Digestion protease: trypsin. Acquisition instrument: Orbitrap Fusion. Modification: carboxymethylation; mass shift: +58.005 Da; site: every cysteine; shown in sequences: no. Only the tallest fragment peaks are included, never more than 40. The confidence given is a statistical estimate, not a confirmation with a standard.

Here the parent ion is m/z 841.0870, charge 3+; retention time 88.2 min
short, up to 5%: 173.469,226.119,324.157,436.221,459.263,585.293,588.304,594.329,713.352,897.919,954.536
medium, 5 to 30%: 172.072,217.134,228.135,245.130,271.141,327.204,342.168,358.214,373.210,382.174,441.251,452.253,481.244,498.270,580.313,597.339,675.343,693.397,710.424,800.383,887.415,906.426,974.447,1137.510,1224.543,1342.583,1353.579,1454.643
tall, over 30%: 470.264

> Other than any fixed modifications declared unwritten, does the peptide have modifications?
No modifications to list.

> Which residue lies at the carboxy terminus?
K (lysine).

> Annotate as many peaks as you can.
* 172.072 = b2+
* 217.134 = int PF-CO
* 228.135 = int VQ
* 245.130 = int PF
* 271.141 = b3+
* 324.157 = int PPE
* 327.204 = int VQV
* 358.214 = int IPF
* 373.210 = y3+
* 382.174 = b4-NH3+
* 441.251 = int NVQV
* 452.253 = y4-H2O+
* 459.263 = int PFLT
* 470.264 = y4+
* 481.244 = b5-NH3+
* 498.270 = b5+
* 580.313 = b6-NH3+
* 585.293 = y5+
* 588.304 = int PFLTE
* 597.339 = b6+
* 675.343 = int PFLTES
* 693.397 = b7-NH3+
* 710.424 = b7+
* 713.352 = y6+
* 800.383 = y7+
* 887.415 = y8+
* 897.919 = y16-NH3++
* 906.426 = y16++
* 974.447 = y9+
* 1137.510 = y10+
* 1224.543 = y11+
* 1353.579 = y12+
* 1454.643 = y13+

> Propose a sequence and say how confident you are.
GNVQVVIPFLTESYSSSQDPPEK
Probability: 0.99

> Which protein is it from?
Ubiquitin-like modifier-activating enzyme 1 (Uba1, Q02053), residues 605 to 627.

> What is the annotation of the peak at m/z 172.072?
The identity of the m/z 172.072 peak is b2+: the first 2 residues (GN), charge 1+.

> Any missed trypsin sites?
Zero missed sites.

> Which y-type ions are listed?
y3, y4, y5, y6, y7, y8, y9, y10, y11, y12, y13 and y16.